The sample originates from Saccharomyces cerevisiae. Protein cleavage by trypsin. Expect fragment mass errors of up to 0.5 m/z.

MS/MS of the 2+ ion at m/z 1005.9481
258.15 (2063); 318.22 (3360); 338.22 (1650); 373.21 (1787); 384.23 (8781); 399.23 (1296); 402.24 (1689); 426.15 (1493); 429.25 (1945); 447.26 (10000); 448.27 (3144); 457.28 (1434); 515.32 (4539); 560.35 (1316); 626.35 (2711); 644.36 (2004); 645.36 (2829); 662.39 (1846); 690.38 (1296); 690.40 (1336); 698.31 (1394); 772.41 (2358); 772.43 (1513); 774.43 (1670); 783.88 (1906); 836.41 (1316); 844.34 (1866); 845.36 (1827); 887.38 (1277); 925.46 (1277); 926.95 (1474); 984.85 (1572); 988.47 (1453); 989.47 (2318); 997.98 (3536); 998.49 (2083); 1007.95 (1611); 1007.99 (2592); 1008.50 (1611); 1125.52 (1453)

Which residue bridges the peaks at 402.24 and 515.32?
A gap of 113.08 fits leucine or isoleucine (L/I), residue mass 113.08.

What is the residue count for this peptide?
The peptide is 20 residues long.

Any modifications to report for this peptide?
Yes, oxidation on M14.

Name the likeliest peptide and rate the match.
SAGSVIEQDGSSGM(ox)EIENGK - confident, 99%

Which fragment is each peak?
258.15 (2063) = ?; 318.22 (3360) = y3; 338.22 (1650) = ?; 373.21 (1787) = ?; 384.23 (8781) = b5-18; 399.23 (1296) = ?; 402.24 (1689) = b5; 426.15 (1493) = ?; 429.25 (1945) = y4-18; 447.26 (10000) = y4; 448.27 (3144) = y4+i; 457.28 (1434) = ?; 515.32 (4539) = b6; 560.35 (1316) = y5; 626.35 (2711) = b7-18; 644.36 (2004) = b7; 645.36 (2829) = ?; 662.39 (1846) = ?; 690.38 (1296) = ?; 690.40 (1336) = ?; 698.31 (1394) = ?; 772.41 (2358) = b8; 772.43 (1513) = ?; 774.43 (1670) = ?; 783.88 (1906) = ?; 836.41 (1316) = y7; 844.34 (1866) = ?; 845.36 (1827) = ?; 887.38 (1277) = b9; 925.46 (1277) = ?; 926.95 (1474) = y18^2; 984.85 (1572) = ?; 988.47 (1453) = ?; 989.47 (2318) = ?; 997.98 (3536) = ?; 998.49 (2083) = ?; 1007.95 (1611) = ?; 1007.99 (2592) = ?; 1008.50 (1611) = ?; 1125.52 (1453) = ?

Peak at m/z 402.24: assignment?
The signal at m/z 402.24 corresponds to b5, namely the first 5 residues (SAGSV), charge 1+.

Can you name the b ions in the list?
b5, b6, b7, b8 and b9.